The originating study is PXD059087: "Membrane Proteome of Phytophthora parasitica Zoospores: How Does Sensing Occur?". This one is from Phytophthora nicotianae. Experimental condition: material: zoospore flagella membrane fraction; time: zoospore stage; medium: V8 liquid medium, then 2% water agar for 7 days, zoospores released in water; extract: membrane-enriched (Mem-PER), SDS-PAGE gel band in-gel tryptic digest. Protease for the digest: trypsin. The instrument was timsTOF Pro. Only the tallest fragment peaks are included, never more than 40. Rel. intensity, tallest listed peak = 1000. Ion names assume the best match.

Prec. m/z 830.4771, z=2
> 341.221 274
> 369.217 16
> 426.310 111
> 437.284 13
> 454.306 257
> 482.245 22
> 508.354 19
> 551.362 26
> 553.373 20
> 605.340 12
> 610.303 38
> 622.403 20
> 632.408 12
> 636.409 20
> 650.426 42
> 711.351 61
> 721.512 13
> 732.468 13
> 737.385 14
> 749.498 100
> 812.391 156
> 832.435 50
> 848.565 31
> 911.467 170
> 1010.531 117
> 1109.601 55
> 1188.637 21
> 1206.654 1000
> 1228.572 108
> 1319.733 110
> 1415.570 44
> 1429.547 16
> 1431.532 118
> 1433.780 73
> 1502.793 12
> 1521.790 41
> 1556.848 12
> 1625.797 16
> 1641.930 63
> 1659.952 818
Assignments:
b3 341.221
a4 426.310
b4-NH3 437.284
b4 454.306
y4 482.245
b5 551.362
y5 610.303
b6-H2O 632.408
b6 650.426
y6 711.351
b7-NH3 732.468
b7 749.498
y7 812.391
b8 848.565
y8 911.467
y9 1010.531
y10 1109.601
y11-H2O 1188.637
y11 1206.654
y12 1319.733
y13 1433.780
parent 1659.952
Proposed sequence: LLNLPVVVTTQYGSR
Estimated confidence: very high, 99%
Modified residues: none; Chemical formula: C75H126N20O22; Monoisotopic mass: 1658.9356 Da; Precursor error: +2.5 ppm; Share of listed intensity explained: 85%; Bond coverage: 10 of 14; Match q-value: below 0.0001; Protein: Isochorismatase domain-containing protein 2 (AM587_10016000, W2H6G6); Location: 52-66; Protein's organism: Phytophthora nicotianae; Order taken from the database: Y12-R15